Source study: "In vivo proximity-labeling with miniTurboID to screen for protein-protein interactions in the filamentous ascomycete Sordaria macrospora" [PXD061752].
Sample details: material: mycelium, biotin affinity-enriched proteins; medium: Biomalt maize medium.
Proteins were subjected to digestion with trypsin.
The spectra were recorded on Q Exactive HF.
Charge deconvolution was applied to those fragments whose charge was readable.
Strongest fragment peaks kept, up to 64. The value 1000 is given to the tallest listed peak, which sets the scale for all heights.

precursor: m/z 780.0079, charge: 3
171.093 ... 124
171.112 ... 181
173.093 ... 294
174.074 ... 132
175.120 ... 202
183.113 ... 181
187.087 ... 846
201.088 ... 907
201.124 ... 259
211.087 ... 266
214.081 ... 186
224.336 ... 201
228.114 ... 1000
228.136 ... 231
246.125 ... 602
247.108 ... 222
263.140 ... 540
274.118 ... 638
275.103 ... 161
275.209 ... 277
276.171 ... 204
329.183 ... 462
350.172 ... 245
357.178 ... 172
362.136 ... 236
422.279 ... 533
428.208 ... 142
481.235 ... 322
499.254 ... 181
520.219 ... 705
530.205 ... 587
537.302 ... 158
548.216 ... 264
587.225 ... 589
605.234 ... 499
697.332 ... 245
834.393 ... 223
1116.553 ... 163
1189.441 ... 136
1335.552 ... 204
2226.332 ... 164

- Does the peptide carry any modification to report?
  Yes. The peptide carries the following: cyclisation to pyroglutamate on the N-terminus and carbamidomethylation on C15.

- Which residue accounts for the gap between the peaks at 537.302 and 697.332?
  Peak-to-peak difference 160.030; matches cysteine (C) with carbamidomethylation, residue mass 160.031.

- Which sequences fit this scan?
  1) (-17.03)-QYSWGVAEVENEEHC(+57.02)DFKK 99%

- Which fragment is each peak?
  228.14 internal GVA, 247.11 a2, 275.10 b2, 275.21 y2, 357.18 internal GVAE, 362.14 b3, 422.28 y3, 520.22 a4, 530.21 b4-18, 537.30 y4, 548.22 b4, 587.23 b5-18, 605.23 b5, 697.33 y5, 834.39 y6, 1335.55 y10

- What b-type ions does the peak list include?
  b2, b3, b4 and b5.

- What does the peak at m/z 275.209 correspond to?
  The peak at m/z 275.209 is the ion y2, which here means the last 2 residues (KK), charge 1+.